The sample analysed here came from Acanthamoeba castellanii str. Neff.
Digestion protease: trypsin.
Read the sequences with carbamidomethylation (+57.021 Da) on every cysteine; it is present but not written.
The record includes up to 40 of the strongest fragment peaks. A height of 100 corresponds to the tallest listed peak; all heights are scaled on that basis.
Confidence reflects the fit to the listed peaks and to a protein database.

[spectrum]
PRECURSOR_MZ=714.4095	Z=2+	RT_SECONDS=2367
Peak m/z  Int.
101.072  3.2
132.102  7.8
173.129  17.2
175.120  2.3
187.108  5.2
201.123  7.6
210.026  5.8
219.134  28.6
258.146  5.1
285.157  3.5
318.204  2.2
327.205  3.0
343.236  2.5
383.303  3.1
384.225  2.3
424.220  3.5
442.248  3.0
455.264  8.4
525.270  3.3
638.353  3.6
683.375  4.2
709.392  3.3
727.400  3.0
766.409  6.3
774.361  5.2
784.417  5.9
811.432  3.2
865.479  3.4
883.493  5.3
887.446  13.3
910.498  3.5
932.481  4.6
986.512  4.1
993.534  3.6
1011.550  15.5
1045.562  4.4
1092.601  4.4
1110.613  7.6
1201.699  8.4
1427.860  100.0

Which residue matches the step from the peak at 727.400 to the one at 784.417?
The gap equals 57.017 and corresponds to glycine (G), which has a residue mass of 57.021.

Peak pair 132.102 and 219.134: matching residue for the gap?
The gap comes to 87.032. The residue that fits is serine (S), residue mass 87.032.

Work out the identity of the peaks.
* 101.072 = immonium Q
* 132.102 = y1
* 173.129 = a2
* 187.108 = int(VS)
* 201.123 = b2
* 219.134 = y2
* 258.146 = b3
* 285.157 = int(GVQ)
* 318.204 = y3
* 327.205 = int(VQV)
* 384.225 = int(GVQV)
* 525.270 = b6-H2O
* 638.353 = b7-H2O
* 709.392 = b8-H2O
* 727.400 = b8
* 766.409 = b9-H2O
* 784.417 = b9
* 865.479 = b10-H2O
* 883.493 = b10
* 993.534 = b11-H2O
* 1011.550 = b11
* 1092.601 = b12-H2O
* 1110.613 = b12

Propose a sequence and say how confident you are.
SIGLGDLAGVQVVSL
Est. probability: 0.99
Alternative assignments: -

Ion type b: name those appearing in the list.
b2, b3, b8, b9, b10, b11 and b12.

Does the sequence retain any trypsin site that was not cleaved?
Zero missed sites.

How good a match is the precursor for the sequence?
We calculate m/z 714.4088, so the error is +0.9 ppm.